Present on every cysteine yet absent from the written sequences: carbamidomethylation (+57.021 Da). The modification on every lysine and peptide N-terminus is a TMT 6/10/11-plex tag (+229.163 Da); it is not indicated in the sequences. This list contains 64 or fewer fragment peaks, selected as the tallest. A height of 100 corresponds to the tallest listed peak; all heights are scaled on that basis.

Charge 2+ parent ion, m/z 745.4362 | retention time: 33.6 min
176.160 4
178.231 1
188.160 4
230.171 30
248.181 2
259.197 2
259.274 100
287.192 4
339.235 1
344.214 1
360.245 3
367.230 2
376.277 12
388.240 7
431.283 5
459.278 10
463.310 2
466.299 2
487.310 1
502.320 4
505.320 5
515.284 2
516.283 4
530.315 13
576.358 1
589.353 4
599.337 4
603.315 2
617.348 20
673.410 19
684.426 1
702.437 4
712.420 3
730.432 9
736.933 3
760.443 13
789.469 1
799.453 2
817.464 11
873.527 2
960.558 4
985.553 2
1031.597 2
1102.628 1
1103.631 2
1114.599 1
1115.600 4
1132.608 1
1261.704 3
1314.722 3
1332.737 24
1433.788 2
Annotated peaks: y1+ +K = 376.277, y2+ +E = 505.320, y3+ +A = 576.358, y4+ +P = 673.410, y5+ +S = 760.443, y6+ +I = 873.527, y7+ +S = 960.558, y8+ +A = 1031.597, y9+ +A = 1102.628, b1+ +G = 287.192, b2+ +T = 388.240, b3+ +A = 459.278, b4+ +A = 530.315, b5+ +S = 617.348, b6+ +I = 730.432, b7+ +S = 817.464, b9+ +PA = 985.553, b10+ +E = 1114.599, y2-H2O+ = 487.310, b5-H2O+ = 599.337, b6-H2O+ = 712.420, b7-H2O+ = 799.453, a1+ = 259.197, a2+ = 360.245, a3+ = 431.283, a4+ = 502.320, a5+ = 589.353, a6+ = 702.437, a7+ = 789.469, whole tag = 230.171, y9+ isotope = 1103.631
Candidate peptides: {"GTAASISPAEK": "99%"}
PTMs: only the fixed ones
Matched intensity: 54%
Bonds covered: 10 of 10
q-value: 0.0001
Order not shown by the fragments: none

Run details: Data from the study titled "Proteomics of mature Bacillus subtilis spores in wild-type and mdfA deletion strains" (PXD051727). Organism(s): Bacillus subtilis PY79. Conditions of this sample: strain: PY79; material: mature spores; extract: high pH reversed-phase peptide fraction; fraction: 4. The proteins had been digested by trypsin. Acquisition was done on Orbitrap Fusion.